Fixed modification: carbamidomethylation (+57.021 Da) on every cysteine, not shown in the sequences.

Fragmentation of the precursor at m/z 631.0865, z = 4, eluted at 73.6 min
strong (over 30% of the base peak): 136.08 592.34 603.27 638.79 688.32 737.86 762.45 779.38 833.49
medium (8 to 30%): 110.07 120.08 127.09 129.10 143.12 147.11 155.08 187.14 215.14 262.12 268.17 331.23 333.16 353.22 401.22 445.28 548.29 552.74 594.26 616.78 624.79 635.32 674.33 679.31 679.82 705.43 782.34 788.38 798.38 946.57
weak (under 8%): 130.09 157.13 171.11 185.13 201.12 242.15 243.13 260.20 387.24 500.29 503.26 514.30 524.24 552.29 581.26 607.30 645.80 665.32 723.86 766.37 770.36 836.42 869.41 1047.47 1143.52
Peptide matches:
* GPIFHDDQHGTAVVTLAGLFNALK (99%)
Chemical formula: C115H177N31O33
Theoretical neutral mass: 2520.3125 Da
Mass error: +1.7 ppm
Intensity explained: 80%
Order taken from the database: G1-P2, F4-H5, Q8-H9
Peak identities:
H immonium 110.07
F immonium 120.08
a_2+ 127.09
y_1-H2O+ 129.10
y_1-NH3+ 130.09
internal AV-CO 143.12
y_1+ 147.11
b_2+ 155.08
internal LA-CO 157.13
internal AV 171.11
internal LA 185.13
internal TL-CO 187.14
internal VT 201.12
internal TL 215.14
internal LAG 242.15
y_2+ 260.20
internal FN 262.12
b_3+ 268.17
y_3+ 331.23
internal FNA 333.16
y_6++ 353.22
y_4+ 445.28
b_9++ 524.24
b_5+ 552.29
b_10++ 552.74
y_5+ 592.34
b_11-H2O++ 594.26
b_11++ 603.27
b_12++ 638.79
b_13-H2O++ 679.31
b_13-H2O++ iso1 679.82
b_13++ 688.32
y_6+ 705.43
b_14++ 737.86
y_7+ 762.45
b_15-H2O++ 779.38
b_7+ 782.34
b_15++ 788.38
y_8+ 833.49
y_9+ 946.57
b_9+ 1047.47

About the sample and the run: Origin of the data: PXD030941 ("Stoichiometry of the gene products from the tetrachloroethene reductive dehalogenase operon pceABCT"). Sample origin: Dehalobacter restrictus. Peptides were produced with trypsin as the protease. Run on Orbitrap Exploris 480, fragmented with HCD.